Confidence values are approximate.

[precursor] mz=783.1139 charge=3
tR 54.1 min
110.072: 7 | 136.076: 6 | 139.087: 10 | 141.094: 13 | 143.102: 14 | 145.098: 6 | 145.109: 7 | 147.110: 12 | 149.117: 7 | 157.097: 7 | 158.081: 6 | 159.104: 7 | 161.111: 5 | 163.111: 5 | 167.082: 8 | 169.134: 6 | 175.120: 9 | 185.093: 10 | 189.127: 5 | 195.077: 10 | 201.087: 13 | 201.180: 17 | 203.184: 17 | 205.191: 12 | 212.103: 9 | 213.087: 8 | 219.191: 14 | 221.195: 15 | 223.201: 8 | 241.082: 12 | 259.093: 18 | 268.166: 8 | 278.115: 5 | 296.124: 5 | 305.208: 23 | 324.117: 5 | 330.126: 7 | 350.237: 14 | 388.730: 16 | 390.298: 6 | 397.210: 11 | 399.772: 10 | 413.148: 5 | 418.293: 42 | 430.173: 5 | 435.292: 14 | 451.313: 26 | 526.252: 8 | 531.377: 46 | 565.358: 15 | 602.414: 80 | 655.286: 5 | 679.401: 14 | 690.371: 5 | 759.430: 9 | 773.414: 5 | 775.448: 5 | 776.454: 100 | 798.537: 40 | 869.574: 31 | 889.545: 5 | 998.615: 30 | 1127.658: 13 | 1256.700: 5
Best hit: [iTRAQ8plex]-LIAPVAEEETTIPNNK[iTRAQ8plex]
Est. probability: 99%
PTMs: an iTRAQ 8-plex tag on the N-terminus and an iTRAQ 8-plex tag on K16 | Molecular formula: C90[13C]14H175N25[15N]2O33 | Cleavages seen: 13 of 15 | Measured neutral mass: 2346.320 Da
Peaks accounted for: y1 (451.313) | y2 (565.358) | y3 (679.401) | y4 (776.454) | y4^2 (388.730) | y5 (889.545) | b1 (418.293) | b2 (531.377) | b3 (602.414) | b5 (798.537) | b6 (869.574) | b7 (998.615) | b8 (1127.658) | b9 (1256.700) | y4-NH3 (759.430) | a1 (390.298) | internal-AE (201.087) | internal-PN (212.103) | internal-EE-H2O (241.082) | internal-EE (259.093) | internal-APV (268.166) | internal-AEE (330.126) | internal-PVAEE (526.252) | internal-PVAEEE (655.286)

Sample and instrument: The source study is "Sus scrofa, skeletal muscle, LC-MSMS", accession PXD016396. Source species: Sus scrofa domesticus. The digest was prepared with trypsin. MS instrument: Orbitrap Fusion | fragmentation: HCD.